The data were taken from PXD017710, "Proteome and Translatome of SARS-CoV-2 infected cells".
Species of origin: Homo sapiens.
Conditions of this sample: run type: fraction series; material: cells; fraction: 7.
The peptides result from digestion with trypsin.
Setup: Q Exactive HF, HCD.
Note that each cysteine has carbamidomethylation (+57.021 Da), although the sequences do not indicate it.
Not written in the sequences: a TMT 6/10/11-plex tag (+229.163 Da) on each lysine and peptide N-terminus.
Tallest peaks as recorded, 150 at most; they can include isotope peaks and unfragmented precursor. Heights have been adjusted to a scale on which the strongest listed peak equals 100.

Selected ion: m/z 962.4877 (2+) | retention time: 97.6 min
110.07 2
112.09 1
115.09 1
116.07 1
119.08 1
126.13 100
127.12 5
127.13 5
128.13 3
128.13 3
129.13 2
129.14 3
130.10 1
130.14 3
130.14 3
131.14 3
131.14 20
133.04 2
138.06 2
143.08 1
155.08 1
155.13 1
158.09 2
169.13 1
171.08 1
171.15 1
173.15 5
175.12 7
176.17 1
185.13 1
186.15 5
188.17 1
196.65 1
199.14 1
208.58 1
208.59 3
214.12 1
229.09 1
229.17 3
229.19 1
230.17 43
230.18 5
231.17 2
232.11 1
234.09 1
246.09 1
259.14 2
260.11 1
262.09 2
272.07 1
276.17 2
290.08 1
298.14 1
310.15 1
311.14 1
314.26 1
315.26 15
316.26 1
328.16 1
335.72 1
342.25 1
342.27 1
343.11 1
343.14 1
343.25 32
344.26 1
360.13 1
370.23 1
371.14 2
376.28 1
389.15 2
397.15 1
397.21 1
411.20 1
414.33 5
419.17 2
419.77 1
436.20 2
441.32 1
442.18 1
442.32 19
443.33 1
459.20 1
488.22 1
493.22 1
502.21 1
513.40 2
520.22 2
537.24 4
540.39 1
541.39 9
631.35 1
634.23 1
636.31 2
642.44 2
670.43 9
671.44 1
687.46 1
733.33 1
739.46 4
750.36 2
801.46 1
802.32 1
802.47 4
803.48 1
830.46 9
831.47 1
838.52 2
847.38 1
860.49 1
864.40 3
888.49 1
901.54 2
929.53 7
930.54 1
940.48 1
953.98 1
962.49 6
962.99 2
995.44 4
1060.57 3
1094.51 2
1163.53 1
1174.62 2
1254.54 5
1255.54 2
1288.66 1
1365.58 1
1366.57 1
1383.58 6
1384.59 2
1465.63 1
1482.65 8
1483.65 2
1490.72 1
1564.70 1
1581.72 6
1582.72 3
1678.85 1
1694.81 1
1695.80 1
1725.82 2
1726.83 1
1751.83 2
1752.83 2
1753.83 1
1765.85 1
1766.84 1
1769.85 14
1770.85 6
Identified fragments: {"175.12": "y(1) +R", "276.17": "y(2) +T", "436.20": "y(3) +C", "537.24": "y(4) +T", "636.31": "y(5) +V", "750.36": "y(6) +N", "864.40": "y(7) +N", "995.44": "y(8) +M", "1094.51": "y(9) +V", "1254.54": "y(10) +C", "1383.58": "y(11) +E", "1482.65": "y(12) +V", "1581.72": "y(13) +V", "343.25": "b(1) +L", "442.32": "b(2) +V", "541.39": "b(3) +V", "670.43": "b(4) +E", "830.46": "b(5) +C", "929.53": "b(6) +V", "1060.57": "b(7) +M", "1174.62": "b(8) +N", "1288.66": "b(9) +N", "158.09": "y(1)-NH3", "259.14": "y(2)-NH3", "419.17": "y(3)-NH3", "520.22": "y(4)-NH3", "733.33": "y(6)-NH3", "847.38": "y(7)-NH3", "1365.58": "y(11)-H2O", "1465.63": "y(12)-NH3", "1564.70": "y(13)-NH3", "315.26": "a(1)", "414.33": "a(2)", "513.40": "a(3)", "642.44": "a(4)", "802.47": "a(5)", "901.54": "a(6)", "953.98": "prec-NH3 2+", "962.49": "prec 2+", "171.15": "VV-CO internal", "199.14": "VV internal", "214.12": "NV internal", "229.09": "NN internal", "232.11": "CV-CO internal", "234.09": "TC-CO internal", "246.09": "MN internal", "260.11": "CV internal", "262.09": "TC internal", "272.07": "EC-H2O internal", "290.08": "EC internal", "328.16": "NNV internal", "360.13": "MNN internal", "371.14": "VEC-H2O internal", "389.15": "VEC internal", "459.20": "VMNN internal", "488.22": "VVEC internal", "112.09": "Imm-R-NH3", "133.04": "Imm-C(cam)", "230.17": "whole tag", "126.13": "reporter ion", "127.12": "reporter ion", "127.13": "reporter ion", "128.13": "reporter ion", "128.13": "reporter ion", "129.13": "reporter ion", "129.14": "reporter ion", "130.14": "reporter ion", "130.14": "reporter ion", "131.14": "reporter ion", "131.14": "reporter ion", "231.17": "whole tag M+1", "316.26": "a(1) M+1", "344.26": "b(1) M+1", "443.33": "b(2) M+1", "671.44": "b(4) M+1", "803.48": "a(5) M+1", "831.47": "b(5) M+1", "930.54": "b(6) M+1", "962.99": "prec 2+ M+1", "1255.54": "y(10) M+1", "1366.57": "y(11)-H2O M+1", "1384.59": "y(11) M+1", "1483.65": "y(12) M+1", "1582.72": "y(13) M+1"}
Putative IDs: {"LVVECVMNNVTCTR": "very high, 99%"}
PTMs: only the fixed ones
Share of listed intensity explained: 81%
From protein: Fatty acid-binding protein 5 (FABP5, Q01469)
Protein's organism: Homo sapiens
Observed mass: 1922.961 Da
Order not fixed by the main ion series: none